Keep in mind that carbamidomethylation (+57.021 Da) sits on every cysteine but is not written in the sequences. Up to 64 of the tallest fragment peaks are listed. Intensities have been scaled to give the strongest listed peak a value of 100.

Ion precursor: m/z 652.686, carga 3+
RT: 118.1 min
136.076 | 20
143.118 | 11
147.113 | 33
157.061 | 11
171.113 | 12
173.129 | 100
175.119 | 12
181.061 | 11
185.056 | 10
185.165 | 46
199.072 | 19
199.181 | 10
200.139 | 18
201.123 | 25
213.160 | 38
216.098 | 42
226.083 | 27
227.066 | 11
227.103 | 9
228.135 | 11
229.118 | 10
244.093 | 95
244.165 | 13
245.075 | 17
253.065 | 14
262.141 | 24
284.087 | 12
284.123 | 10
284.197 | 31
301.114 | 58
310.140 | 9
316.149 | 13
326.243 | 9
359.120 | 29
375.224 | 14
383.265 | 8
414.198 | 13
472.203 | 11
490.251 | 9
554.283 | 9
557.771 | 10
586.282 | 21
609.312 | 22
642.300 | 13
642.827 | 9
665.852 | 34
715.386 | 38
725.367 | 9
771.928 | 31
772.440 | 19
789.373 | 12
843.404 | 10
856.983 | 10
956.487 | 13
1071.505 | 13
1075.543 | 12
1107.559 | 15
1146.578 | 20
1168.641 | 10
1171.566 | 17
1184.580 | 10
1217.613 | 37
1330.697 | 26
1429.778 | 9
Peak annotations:
- 244.093: b2
- 301.114: b3
- 185.165: int(IV-CO)
- 216.098: a2
- 715.386: y13²⁺
- 213.160: int(IV)
- 1217.613: y11
- 665.852: y12²⁺
- 147.113: y1
- 284.197: int(GII)
- 771.928: y14²⁺
- 226.083: b2-H2O
- 1330.697: y12
- 201.123: int(DL-CO)
- 262.141: y2
- 609.312: y11²⁺
- 1146.578: y10
- 375.224: y3
- 414.198: b4
- 956.487: y8-H2O
- 1075.543: y9
- 171.113: int(GI)
- 284.087: b3-NH3
- 143.118: int(GI-CO)
- 227.066: b2-NH3
- 856.983: y16²⁺
- 229.118: int(DL)
- 1429.778: y13
- 490.251: y4
- 326.243: int(IIV)
- 383.265: int(GIIV)
Candidates, best first: {"NEGIIVIAATNRVDDLDK": "very strong"}
Chemical formula: C83H142N24O30
Matched intensity: 60%
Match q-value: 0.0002
Species: Caenorhabditis elegans
Neutral mass: 1955.036 Da

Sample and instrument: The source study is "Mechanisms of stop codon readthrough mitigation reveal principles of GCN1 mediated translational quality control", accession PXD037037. Organisms in this study: Caenorhabditis elegans and Homo sapiens. Enzyme used for proteolysis: trypsin. Peptides were fragmented with HCD and the spectra were recorded on Q Exactive HF.